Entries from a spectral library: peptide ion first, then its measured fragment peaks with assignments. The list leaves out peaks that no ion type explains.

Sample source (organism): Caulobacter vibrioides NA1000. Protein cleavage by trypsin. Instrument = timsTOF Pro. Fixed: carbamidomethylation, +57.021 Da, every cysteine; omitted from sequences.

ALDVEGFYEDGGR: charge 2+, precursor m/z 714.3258
229.118 2 int(LD)
272.137 3 y3-NH3
289.165 7 y3
300.156 63 b3
371.227 22 a4
399.223 27 b4
500.268 15 a5
510.251 3 b5-H2O
515.209 6 y9^2
528.269 17 b5
533.225 12 y5
585.282 13 b6
696.292 58 y6
732.349 17 b7
843.367 15 y7
895.416 3 b8
900.383 100 y8
1011.412 5 y9-H2O
1012.407 8 y9-NH3
1029.423 95 y9
1128.493 3 y10
1243.507 37 y11
Confidence: high

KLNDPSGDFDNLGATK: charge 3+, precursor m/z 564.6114
319.198 17 y3
339.206 13 b3-NH3
347.681 14 b7-H2O^2
356.234 13 b3
376.219 81 y4
405.198 14 b8-H2O^2
424.711 19 y8-NH3^2
433.218 18 y8^2
471.255 23 b4
489.304 28 y5
545.248 13 b10^2
568.314 23 b5
603.345 77 y6
611.293 42 y12^2
619.236 11 int(PSGDFD)
638.327 18 b6-NH3
655.334 62 b6
660.292 25 y13-NH3^2
687.317 18 b13^2
694.346 12 b7-H2O
701.344 17 y7-NH3
712.363 51 b7
716.815 18 y14-H2O^2
717.302 13 y14-NH3^2
718.375 85 y7
809.370 13 b8-H2O
810.366 15 b8-NH3
827.375 100 b8
865.457 31 y8
1019.466 8 y10-H2O
1089.483 31 b10
1186.520 13 b11-NH3
1203.519 19 b11
1204.544 11 y12-NH3
Confidence: high

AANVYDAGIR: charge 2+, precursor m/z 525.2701
257.124 18 b3
328.195 7 y3-NH3
345.224 7 y3
356.190 6 b4
397.208 1 y7^2
416.259 29 y4
448.217 1 int(ANVY)
514.256 2 y5-NH3
531.286 40 y5
677.327 1 y6-NH3
694.348 100 y6
793.416 24 y7
907.463 12 y8
Confidence: high